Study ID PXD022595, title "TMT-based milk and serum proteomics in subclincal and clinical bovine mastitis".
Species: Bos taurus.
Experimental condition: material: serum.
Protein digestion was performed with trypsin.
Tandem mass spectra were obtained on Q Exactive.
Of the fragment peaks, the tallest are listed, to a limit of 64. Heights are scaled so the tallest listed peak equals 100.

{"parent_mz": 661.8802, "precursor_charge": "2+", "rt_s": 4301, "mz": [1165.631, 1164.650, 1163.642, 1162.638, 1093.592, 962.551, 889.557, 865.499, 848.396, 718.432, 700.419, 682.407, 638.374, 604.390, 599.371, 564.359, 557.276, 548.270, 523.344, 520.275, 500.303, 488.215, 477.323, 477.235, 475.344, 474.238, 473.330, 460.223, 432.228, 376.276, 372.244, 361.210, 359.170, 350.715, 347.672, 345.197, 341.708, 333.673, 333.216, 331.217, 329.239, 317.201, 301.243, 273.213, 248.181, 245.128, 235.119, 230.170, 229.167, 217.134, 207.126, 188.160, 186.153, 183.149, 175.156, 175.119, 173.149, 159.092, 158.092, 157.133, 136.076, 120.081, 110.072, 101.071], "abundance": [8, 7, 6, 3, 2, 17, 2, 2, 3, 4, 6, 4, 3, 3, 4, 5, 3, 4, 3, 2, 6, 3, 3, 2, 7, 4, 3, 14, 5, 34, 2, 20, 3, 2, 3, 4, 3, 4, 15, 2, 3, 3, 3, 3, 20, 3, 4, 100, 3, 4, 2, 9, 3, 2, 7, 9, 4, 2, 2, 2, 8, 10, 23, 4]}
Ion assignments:
| m/z | ion |
|---|---|
| 376.276 | y1 |
| 475.344 | y2 |
| 604.390 | y3 |
| 718.432 | y4 |
| 865.499 | y5 |
| 962.551 | y6 |
| 361.210 | b1 |
| 700.419 | y4-H2O |
| 350.715 | y4-H2O^2 |
| 333.216 | a1 |
| 359.170 | internal-PFN |
| 488.215 | internal-PFNE |
| 120.081 | immonium F |
| 230.170 | cleaved tag |
Candidate: [TMT6plex]-MPFNEVK[TMT6plex], almost certain, 99%
Mods: a TMT 6/10/11-plex tag on the N-terminus and a TMT 6/10/11-plex tag on K7 | Molecular formula: C55[13C]8H101N11[15N]2O15S | Mass error: -0.9 ppm | Matched intensity: 49% | Bonds covered: 6 of 6 | Protein's organism: Bos taurus | Order not fixed by the main ion series: none